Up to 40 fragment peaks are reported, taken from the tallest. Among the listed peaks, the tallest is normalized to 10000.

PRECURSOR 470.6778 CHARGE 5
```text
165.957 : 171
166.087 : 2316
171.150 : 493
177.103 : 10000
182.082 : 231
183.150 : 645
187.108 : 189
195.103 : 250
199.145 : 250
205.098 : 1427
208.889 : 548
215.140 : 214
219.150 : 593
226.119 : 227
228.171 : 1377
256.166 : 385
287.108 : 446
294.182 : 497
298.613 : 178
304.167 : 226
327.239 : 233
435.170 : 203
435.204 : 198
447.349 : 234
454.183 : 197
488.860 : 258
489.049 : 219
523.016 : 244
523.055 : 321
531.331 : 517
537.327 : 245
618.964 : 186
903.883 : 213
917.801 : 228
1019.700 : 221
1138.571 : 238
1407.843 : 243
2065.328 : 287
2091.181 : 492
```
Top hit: GFVKVVKNKAYFKRYQVKF, 90%
Calculated monoisotopic mass: 2348.3521 Da | Matched intensity: 68% | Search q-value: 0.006 | Source protein: Large ribosomal subunit protein uL18 (RPL5, P46777) | Position in protein: 2-20 | Residues whose order the peaks leave open: G1-F2, K4-V5, V6-V17
Peak annotations:
```text
165.957 : 171 ?
166.087 : 2316 y1
171.150 : 493 internal VV-CO
177.103 : 10000 a2
182.082 : 231 ?
183.150 : 645 ?
187.108 : 189 ?
195.103 : 250 ?
199.145 : 250 internal VV
205.098 : 1427 b2
208.889 : 548 ?
215.140 : 214 ?
219.150 : 593 ?
226.119 : 227 ?
228.171 : 1377 internal VK
256.166 : 385 ?
287.108 : 446 ?
294.182 : 497 y2
298.613 : 178 ?
304.167 : 226 b3
327.239 : 233 internal VKV
435.170 : 203 ?
435.204 : 198 ?
447.349 : 234 ?
454.183 : 197 ?
488.860 : 258 ?
489.049 : 219 ?
523.016 : 244 ?
523.055 : 321 ?
531.331 : 517 b5
537.327 : 245 ?
618.964 : 186 ?
903.883 : 213 ?
917.801 : 228 ?
1019.700 : 221 ?
1138.571 : 238 ?
1407.843 : 243 ?
2065.328 : 287 ?
2091.181 : 492 ?
```

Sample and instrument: In terms of species, the sample is from Homo sapiens. The sample: material: leukemic blasts; clinical group: acute myeloid leukemia; extract: MHC class I peptides. Prep note: protease digestion skipped. Which instrument? Q Exactive HF.